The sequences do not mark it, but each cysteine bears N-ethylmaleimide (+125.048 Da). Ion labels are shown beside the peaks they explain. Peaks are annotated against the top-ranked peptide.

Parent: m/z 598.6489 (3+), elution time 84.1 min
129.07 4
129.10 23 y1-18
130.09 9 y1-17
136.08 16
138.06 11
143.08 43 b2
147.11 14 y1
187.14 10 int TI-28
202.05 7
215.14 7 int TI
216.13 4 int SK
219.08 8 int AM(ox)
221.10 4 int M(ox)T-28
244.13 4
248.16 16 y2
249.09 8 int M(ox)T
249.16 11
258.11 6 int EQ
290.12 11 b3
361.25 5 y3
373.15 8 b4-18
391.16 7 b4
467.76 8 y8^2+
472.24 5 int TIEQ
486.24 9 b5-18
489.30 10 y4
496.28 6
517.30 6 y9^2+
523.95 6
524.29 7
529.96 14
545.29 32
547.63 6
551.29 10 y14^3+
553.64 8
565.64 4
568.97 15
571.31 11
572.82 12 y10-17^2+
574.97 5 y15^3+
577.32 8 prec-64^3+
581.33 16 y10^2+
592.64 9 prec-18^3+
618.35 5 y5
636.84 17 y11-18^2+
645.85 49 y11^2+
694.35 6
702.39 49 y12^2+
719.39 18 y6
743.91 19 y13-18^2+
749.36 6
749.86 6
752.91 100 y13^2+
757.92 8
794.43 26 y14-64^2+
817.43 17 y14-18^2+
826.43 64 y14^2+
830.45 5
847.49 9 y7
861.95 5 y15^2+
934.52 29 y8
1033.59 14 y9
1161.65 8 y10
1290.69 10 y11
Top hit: AAM(ox)TIEQVSKTEQLTK
Reliability: 0.99
Formula: C75H132N20O28S
Monoisotopic mass: 1792.9241 Da
Backbone bonds with an ion: 15 of 15
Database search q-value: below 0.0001
Observed mass: 1792.925 Da

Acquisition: Sample source (organism): Drosophila melanogaster. Cleaved with trypsin. Spectra were recorded on Q Exactive Plus using HCD fragmentation.